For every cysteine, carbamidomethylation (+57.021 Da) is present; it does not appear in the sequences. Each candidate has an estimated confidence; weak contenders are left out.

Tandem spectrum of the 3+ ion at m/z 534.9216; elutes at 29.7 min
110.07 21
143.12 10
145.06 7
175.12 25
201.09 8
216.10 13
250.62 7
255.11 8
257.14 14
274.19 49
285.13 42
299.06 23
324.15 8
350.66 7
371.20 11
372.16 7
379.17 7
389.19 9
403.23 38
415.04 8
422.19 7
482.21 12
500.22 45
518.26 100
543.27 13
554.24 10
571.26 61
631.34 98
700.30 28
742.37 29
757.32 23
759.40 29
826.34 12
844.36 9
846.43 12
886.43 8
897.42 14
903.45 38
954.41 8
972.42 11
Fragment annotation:
ion	m/z
y1	175.12
y2	274.19
y3	403.23
y4	518.26
y5	631.34
y6	759.40
y7	846.43
y8	903.45
b2	285.13
b3	372.16
b4	500.22
b4++	250.62
b5	571.26
b6	700.30
b6++	350.66
b7	757.32
b7++	379.17
b8	844.36
b9	972.42
y6-NH3	742.37
y6-H2O++	371.20
y8-NH3	886.43
y10-H2O++	543.27
b4-H2O	482.21
b5-NH3	554.24
b8-H2O	826.34
b9-H2O	954.41
a2	257.14
int. GS	145.06
int. AE	201.09
int. SQ	216.10
immonium H	110.07
Best candidate: HFSQAEGSQLDEVR
Estimated probability: 0.99
Theoretical neutral mass: 1601.7434 Da
Matched intensity: 90%
Bond coverage: 12 of 13
Protein: E3 ubiquitin-protein transferase MAEA (MAEA, Q7L5Y9)
Taxon: Homo sapiens
Precursor neutral mass: 1601.743 Da
Residues whose order the peaks leave open: H1-F2

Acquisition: Source organism: Homo sapiens. Digestion enzyme: trypsin. Fragmentation = HCD.